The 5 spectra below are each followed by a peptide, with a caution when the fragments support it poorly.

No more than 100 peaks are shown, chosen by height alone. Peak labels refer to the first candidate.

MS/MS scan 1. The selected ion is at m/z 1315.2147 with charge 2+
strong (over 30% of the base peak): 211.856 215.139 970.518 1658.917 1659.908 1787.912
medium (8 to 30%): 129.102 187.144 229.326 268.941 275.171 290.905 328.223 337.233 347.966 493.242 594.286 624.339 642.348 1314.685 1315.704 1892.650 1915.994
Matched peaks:
- y1-H2O, 129.102
- a2, 187.144
- b2, 215.139
- y3, 275.171
- b3, 328.223
- y5, 493.242
- y6, 594.286
- b6-H2O, 624.339
- b6, 642.348
- b9, 970.518
- y16, 1658.917
- y16 isotope, 1659.908
Potential peptides:
1) TIIENAAKEPEIIDVATLLTSMGAK via the M+1 peak (90%)
Theoretical neutral mass: 2627.4092 Da | Protein match: UDP-N-acetylglucosamine 1-carboxyvinyltransferase 2 (murAB, P19670)

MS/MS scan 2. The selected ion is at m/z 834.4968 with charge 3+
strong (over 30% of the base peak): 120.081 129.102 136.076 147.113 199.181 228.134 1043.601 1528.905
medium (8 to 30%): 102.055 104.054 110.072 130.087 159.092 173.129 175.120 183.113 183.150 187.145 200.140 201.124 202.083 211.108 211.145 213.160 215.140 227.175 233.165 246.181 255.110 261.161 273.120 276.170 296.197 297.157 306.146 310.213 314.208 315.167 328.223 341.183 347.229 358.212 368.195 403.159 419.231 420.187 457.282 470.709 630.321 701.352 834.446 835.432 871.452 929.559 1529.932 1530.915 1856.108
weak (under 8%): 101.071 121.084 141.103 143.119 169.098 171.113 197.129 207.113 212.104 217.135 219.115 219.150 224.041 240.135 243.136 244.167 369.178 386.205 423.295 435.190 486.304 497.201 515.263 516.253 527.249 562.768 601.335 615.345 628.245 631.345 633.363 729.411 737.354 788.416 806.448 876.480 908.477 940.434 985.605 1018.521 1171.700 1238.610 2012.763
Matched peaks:
- immonium Q, 101.071
- immonium F, 120.081
- immonium F isotope, 121.084
- y1-H2O, 129.102
- y1-NH3, 130.087
- y1, 147.113
- a2, 200.140
- b2-NH3, 211.108
- y4-NH3++, 215.140
- b2, 228.134
- y2, 246.181
- internal NSA-H2O, 255.110
- internal NSA, 273.120
- b3-H2O, 297.157
- internal SAF, 306.146
- internal IIT-H2O, 310.213
- b3, 315.167
- internal IIT, 328.223
- y3, 347.229
- internal PIF, 358.212
- b4-H2O, 368.195
- b4-NH3, 369.178
- b4, 386.205
- internal SAFI, 419.231
- internal NSAF, 420.187
- internal PIFK, 486.304
- b5-H2O, 515.263
- b5-NH3, 516.253
- internal PIFKN(deam), 601.335
- y10, 1043.601
- y11, 1171.700
- y14, 1528.905
- y17, 1856.108
Potential peptides:
1) INSAFIITIPIFKN(deam)GIIQAVTVK (45%)
2) INSAFIITIPIFKNGIIQ(deam)AVTVK (40%)
Same sequence; the site is what is uncertain.
Protein match: Uncharacterized protein YceH (yceH, O34833)

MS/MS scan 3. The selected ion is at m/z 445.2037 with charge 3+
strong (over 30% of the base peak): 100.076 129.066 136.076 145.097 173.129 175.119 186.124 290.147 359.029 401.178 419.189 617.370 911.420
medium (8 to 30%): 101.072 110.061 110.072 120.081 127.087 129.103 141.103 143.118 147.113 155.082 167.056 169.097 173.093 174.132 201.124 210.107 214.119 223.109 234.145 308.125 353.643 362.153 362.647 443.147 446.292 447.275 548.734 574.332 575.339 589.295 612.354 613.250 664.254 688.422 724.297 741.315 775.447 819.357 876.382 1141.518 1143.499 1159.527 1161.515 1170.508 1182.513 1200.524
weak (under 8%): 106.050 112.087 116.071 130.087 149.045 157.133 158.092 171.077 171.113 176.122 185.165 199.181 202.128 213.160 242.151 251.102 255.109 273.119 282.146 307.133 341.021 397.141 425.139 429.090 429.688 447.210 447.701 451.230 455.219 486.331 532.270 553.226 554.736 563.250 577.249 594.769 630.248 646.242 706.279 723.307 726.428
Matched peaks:
- immonium Q, 101.072
- immonium R-NH3, 112.087
- immonium Y, 136.076
- a2, 145.097
- b2-H2O, 155.082
- y1-NH3, 158.092
- b2, 173.093
- y1, 175.119
- y1 isotope, 176.122
- y2-NH3, 273.119
- y2, 290.147
- y5++, 307.133
- internal SYG, 308.125
- y6-H2O++, 362.153
- y6-NH3++, 362.647
- y7-NH3++, 419.189
- y3-H2O, 425.139
- y3, 443.147
- y8-H2O++, 447.210
- y8-NH3++, 447.701
- y5, 613.250
- y6-H2O, 723.307
- y6, 741.315
- y8, 911.420
- y10-H2O, 1143.499
- y10, 1161.515
Potential peptides:
1) ATSYGIQGIEDR with an aluminium ion in place of three protons (+23.958 Da); the site is not settled (90%)
Protein match: Large ribosomal subunit assembly factor BipA (bipA, O07631)

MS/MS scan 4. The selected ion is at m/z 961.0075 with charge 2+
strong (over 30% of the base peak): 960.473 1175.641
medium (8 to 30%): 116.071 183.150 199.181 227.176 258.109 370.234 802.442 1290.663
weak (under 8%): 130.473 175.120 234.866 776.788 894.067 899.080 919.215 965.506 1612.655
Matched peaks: nothing assigned
Potential peptides: unassigned

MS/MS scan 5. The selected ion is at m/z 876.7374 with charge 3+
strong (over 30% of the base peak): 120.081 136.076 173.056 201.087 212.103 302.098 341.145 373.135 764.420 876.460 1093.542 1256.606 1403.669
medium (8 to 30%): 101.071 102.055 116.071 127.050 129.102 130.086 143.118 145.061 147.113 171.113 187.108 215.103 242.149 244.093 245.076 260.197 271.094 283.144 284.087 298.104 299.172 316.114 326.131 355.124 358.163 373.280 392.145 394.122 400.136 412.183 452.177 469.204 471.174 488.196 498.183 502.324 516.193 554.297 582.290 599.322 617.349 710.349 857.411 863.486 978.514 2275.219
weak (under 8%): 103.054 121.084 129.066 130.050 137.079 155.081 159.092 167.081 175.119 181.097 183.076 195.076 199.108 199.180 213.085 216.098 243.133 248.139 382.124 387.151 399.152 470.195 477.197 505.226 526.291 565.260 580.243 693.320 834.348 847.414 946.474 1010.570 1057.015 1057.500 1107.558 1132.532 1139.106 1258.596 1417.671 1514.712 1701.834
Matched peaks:
- immonium Q, 101.071
- immonium E, 102.055
- immonium F, 120.081
- immonium F isotope, 121.084
- internal AG, 129.066
- y1-H2O, 129.102
- y1-NH3, 130.086
- immonium Y, 136.076
- immonium Y isotope, 137.079
- internal GL-CO, 143.118
- a2, 145.061
- y1, 147.113
- internal GL, 171.113
- b2, 173.056
- internal EA-H2O, 183.076
- internal AE(me)-CO, 187.108
- internal EA, 201.087
- internal PN, 212.103
- internal AE(me), 215.103
- internal NE-CO, 216.098
- internal LQ, 242.149
- internal EL, 243.133
- internal NE, 244.093
- internal DE, 245.076
- y2, 260.197
- b3-H2O, 284.087
- internal DEA-H2O, 298.104
- internal GLQ, 299.172
- b3, 302.098
- internal DEA, 316.114
- internal PNE, 341.145
- b4-H2O, 355.124
- internal DEL, 358.163
- b4, 373.135
- y3, 373.280
- internal FDE, 392.145
- internal YDD, 394.122
- internal PNEA, 412.183
- internal PNEAG, 469.204
- internal DDVF, 477.197
- a5, 488.196
- b5-H2O, 498.183
- y4, 502.324
- internal FDEL, 505.226
- b5, 516.193
- internal PNEAGL, 582.290
- y5, 617.349
- y6, 764.420
- y7, 863.486
- y8, 978.514
- y18++, 1057.015
- y9, 1093.542
- y10, 1256.606
- y11, 1403.669
- y12-NH3, 1514.712
- y14, 1701.834
Potential peptides:
1) GDEAE(me)PNEAGLQFYDDVFDELLK (85%)
Theoretical neutral mass: 2627.1915 Da | Protein match: Aryl-phospho-beta-D-glucosidase BglA (bglA, P42973)

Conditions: Organism of origin: Bacillus subtilis subsp. subtilis str. 168. Peptides were produced with trypsin as the protease. Instrument used: Q Exactive.